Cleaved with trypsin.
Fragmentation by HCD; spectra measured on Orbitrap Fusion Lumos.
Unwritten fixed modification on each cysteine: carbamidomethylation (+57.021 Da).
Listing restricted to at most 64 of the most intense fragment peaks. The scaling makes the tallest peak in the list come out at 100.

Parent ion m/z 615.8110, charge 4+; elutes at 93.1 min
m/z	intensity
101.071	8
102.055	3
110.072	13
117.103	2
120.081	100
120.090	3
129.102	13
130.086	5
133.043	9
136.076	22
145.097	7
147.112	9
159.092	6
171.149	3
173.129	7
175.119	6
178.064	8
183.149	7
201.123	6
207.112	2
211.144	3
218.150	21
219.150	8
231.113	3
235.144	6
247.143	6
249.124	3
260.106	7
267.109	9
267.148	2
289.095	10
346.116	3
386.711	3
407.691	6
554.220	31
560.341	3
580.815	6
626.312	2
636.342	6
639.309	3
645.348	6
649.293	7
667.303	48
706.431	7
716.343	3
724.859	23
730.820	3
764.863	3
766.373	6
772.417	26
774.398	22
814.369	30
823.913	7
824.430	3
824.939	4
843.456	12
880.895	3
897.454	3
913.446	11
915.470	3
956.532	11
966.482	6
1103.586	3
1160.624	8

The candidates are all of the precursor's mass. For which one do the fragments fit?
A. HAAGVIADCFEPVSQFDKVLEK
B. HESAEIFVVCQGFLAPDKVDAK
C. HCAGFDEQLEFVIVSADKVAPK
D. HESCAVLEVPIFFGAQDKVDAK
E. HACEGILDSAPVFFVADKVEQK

Answer: B, HESAEIFVVCQGFLAPDKVDAK.

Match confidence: 99%
Assigned peaks:
120.081 Imm-F
667.303 b6
554.220 b5
814.369 b7
772.417 y7
724.859 y13²⁺
774.398 y14²⁺
218.150 y2
110.072 Imm-H
129.102 y1-H2O
843.456 y8
956.532 y9
913.446 b8
289.095 int(CQ)
147.112 y1
267.109 b2
133.043 Imm-C(cam)
101.071 Imm-Q
1160.624 y11
219.150 int(FV-CO)
649.293 b6-H2O
260.106 int(VC)
636.342 y17³⁺
580.815 y11²⁺
201.123 y2-NH3
407.691 b7²⁺
247.143 int(FV)
130.086 y1-NH3
639.309 a6
386.711 y7²⁺
560.341 y5
346.116 int(CQG)
102.055 Imm-E
897.454 y16²⁺
716.343 y13-NH3²⁺
626.312 int(PDKVDA)